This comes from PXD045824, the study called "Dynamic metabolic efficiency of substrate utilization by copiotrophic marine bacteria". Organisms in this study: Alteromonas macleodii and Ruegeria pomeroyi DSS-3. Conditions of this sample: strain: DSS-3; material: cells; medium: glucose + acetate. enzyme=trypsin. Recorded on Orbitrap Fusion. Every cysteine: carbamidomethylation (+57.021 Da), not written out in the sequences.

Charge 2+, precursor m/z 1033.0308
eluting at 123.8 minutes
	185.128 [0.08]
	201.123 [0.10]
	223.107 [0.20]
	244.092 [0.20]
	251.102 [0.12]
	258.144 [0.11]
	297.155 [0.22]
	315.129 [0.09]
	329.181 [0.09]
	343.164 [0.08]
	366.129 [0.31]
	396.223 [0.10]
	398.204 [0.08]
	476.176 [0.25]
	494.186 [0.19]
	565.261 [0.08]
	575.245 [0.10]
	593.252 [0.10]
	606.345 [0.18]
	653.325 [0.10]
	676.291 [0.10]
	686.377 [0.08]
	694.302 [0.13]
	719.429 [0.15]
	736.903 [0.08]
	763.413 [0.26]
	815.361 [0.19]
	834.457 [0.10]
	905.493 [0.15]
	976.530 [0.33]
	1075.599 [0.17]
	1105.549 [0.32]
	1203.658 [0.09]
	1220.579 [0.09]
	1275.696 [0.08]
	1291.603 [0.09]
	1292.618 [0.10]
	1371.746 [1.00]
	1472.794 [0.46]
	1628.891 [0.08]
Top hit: SYDAGVTPAQVAADISTSLAK - 99%
Modified residues: none | Chemical formula: C89H145N23O33 | Error: +4.6 ppm | Matched intensity: 80% | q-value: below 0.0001 | Protein: Threonine--tRNA ligase (thrS, Q5LTX8) | Protein positions: 15-35 | Species: Ruegeria pomeroyi | Residues the ladder does not order: S1-Y2, P8-A9, S16-K21
Peak assignments: 606.345 (y6), 719.429 (y7), 834.457 (y8), 905.493 (y9), 976.530 (y10), 1075.599 (y11), 1203.658 (y12), 1371.746 (y14), 686.377 (y14^2), 1472.794 (y15), 736.903 (y15^2), 1628.891 (y17), 251.102 (b2), 366.129 (b3), 494.186 (b5), 593.252 (b6), 694.302 (b7), 201.123 (y2-NH3), 476.176 (b5-H2O), 575.245 (b6-H2O), 676.291 (b7-H2O), 223.107 (a2), 565.261 (a6), 185.128 (int(LA)), 244.092 (int(DAG)), 258.144 (int(GVT)), 297.155 (int(PAQ)), 329.181 (int(AGVT)), 396.223 (int(PAQV)), 398.204 (int(TPAQ))